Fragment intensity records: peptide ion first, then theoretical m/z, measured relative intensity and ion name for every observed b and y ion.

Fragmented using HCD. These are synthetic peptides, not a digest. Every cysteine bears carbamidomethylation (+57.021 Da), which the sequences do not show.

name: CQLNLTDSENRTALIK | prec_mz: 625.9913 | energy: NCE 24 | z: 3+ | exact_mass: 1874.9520
> 858.468  8 [y15++]
> 794.439  100 [y14++]
> 752.346  3 [b13++]
> 737.897  55 [y13++]
> 680.875  14 [y12++]
> 624.333  31 [y11++]
> 573.809  6 [y10++]
> 516.296  10 [y9++]
> 516.224  3 [b4]
> 408.259  2 [y7++]
> 402.181  12 [b3]
> 289.096  42 [b2]
> 260.197  2 [y2]
> 147.113  8 [y1]

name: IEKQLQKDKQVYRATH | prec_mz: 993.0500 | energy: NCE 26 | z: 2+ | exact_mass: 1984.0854
> 1486.812  12 [y12]
> 1373.728  14 [y11]
> 1338.774  8 [b11]
> 1245.670  20 [y10]
> 1239.706  8 [b10]
> 1117.575  25 [y9]
> 1111.647  11 [b9]
> 1002.548  66 [y8]
> 983.552  46 [b8]
> 936.508  14 [y15++]
> 915.515  49 [b15++]
> 874.453  16 [y7]
> 871.987  100 [y14++]
> 868.525  15 [b7]
> 864.991  7 [b14++]
> 829.473  10 [b13++]
> 807.939  22 [y13++]
> 746.394  15 [y6]
> 740.430  13 [b6]
> 647.326  16 [y5]
> 612.372  14 [b5]
> 499.287  15 [b4]
> 484.263  12 [y4]
> 371.229  5 [b3]
> 328.162  5 [y3]
> 257.124  6 [y2]
> 156.077  9 [y1]

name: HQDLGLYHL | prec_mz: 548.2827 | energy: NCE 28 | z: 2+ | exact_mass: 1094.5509
> 958.499  26 [y8]
> 830.441  37 [y7]
> 827.405  100 [b7]
> 715.414  13 [y6]
> 664.341  33 [b6]
> 602.330  11 [y5]
> 551.257  8 [b5]
> 545.308  3 [y4]
> 494.236  7 [b4]
> 482.735  60 [b8++]
> 479.753  2 [y8++]
> 432.224  19 [y3]
> 414.206  4 [b7++]
> 381.152  11 [b3]
> 269.161  73 [y2]
> 266.125  33 [b2]
> 132.102  2 [y1]

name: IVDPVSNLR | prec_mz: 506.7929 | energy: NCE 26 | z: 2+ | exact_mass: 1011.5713
> 899.495  10 [y8]
> 800.426  100 [y7]
> 685.399  71 [y6]
> 611.340  1 [b6]
> 588.346  6 [y5]
> 524.308  1 [b5]
> 489.278  12 [y4]
> 450.251  1 [y8++]
> 425.239  1 [b4]
> 402.246  2 [y3]
> 400.717  26 [y7++]
> 343.203  28 [y6++]
> 328.187  27 [b3]
> 294.677  1 [y5++]
> 288.203  2 [y2]
> 213.160  35 [b2]
> 175.119  2 [y1]

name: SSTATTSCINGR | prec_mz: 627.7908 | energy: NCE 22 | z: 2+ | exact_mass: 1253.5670
> 1080.510  6 [y10]
> 979.463  19 [y9]
> 908.425  59 [y8]
> 807.378  54 [y7]
> 706.330  44 [y6]
> 619.298  100 [y5]
> 540.759  29 [y10++]
> 490.235  3 [y9++]
> 459.267  7 [y4]
> 454.716  4 [y8++]
> 448.204  9 [b5]
> 347.156  14 [b4]
> 346.183  14 [y3]
> 276.119  8 [b3]
> 232.140  7 [y2]
> 175.071  3 [b2]

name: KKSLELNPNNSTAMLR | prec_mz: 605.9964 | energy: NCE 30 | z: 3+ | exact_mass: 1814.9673
> 1003.499  20 [y9]
> 906.446  15 [y8]
> 813.483  53 [b7]
> 792.403  53 [y7]
> 699.440  14 [b6]
> 678.360  41 [y6]
> 613.330  6 [b11++]
> 591.328  46 [y5]
> 586.356  10 [b5]
> 569.814  7 [b10++]
> 559.275  5 [y10++]
> 512.793  11 [b9++]
> 502.253  68 [y9++]
> 490.281  34 [y4]
> 455.771  5 [b8++]
> 419.243  12 [y3]
> 407.245  7 [b7++]
> 288.203  11 [y2]
> 175.119  47 [y1]
> 129.102  100 [b2++]

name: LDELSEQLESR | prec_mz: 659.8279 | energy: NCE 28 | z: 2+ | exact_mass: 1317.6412
> 1205.564  11 [y10]
> 1090.537  18 [y9]
> 961.495  31 [y8]
> 928.462  7 [b8]
> 848.411  100 [y7]
> 761.379  26 [y6]
> 687.320  3 [b6]
> 632.336  22 [y5]
> 558.277  6 [b5]
> 545.772  4 [y9++]
> 504.278  19 [y4]
> 471.245  12 [b4]
> 391.194  15 [y3]
> 358.161  69 [b3]
> 262.151  20 [y2]
> 229.118  46 [b2]
> 175.119  7 [y1]

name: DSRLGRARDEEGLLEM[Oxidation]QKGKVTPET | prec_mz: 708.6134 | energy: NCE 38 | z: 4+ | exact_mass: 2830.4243
> 987.547  8 [y9]
> 859.488  14 [y8]
> 849.432  40 [b15++]
> 829.431  17 [b22+++]
> 784.911  18 [b14++]
> 768.393  31 [y20+++]
> 756.411  33 [b7]
> 731.393  23 [y7]
> 728.369  36 [b13++]
> 720.027  10 [b19+++]
> 701.020  9 [b18+++]
> 671.827  23 [b12++]
> 615.635  12 [b16+++]
> 566.624  50 [b15+++]
> 523.609  30 [b14+++]
> 514.273  48 [b9++]
> 485.915  25 [b13+++]
> 456.760  40 [b8++]
> 448.220  23 [b12+++]
> 447.209  18 [y4]
> 429.213  8 [b11+++]
> 359.167  12 [b3]
> 346.161  100 [y3]
> 343.191  9 [b6++]
> 343.185  9 [b9+++]
> 249.108  10 [y2]
> 120.066  58 [y1]

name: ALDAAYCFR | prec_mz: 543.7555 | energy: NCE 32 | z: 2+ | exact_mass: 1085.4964
> 1015.467  1 [y8]
> 902.383  100 [y7]
> 787.356  45 [y6]
> 716.318  47 [y5]
> 645.281  49 [y4]
> 605.293  1 [b6]
> 482.218  17 [y3]
> 442.230  2 [b5]
> 394.181  1 [y6++]
> 371.193  7 [b4]
> 358.663  1 [y5++]
> 323.144  1 [y4++]
> 322.187  6 [y2]
> 300.155  36 [b3]
> 185.128  37 [b2]
> 175.119  11 [y1]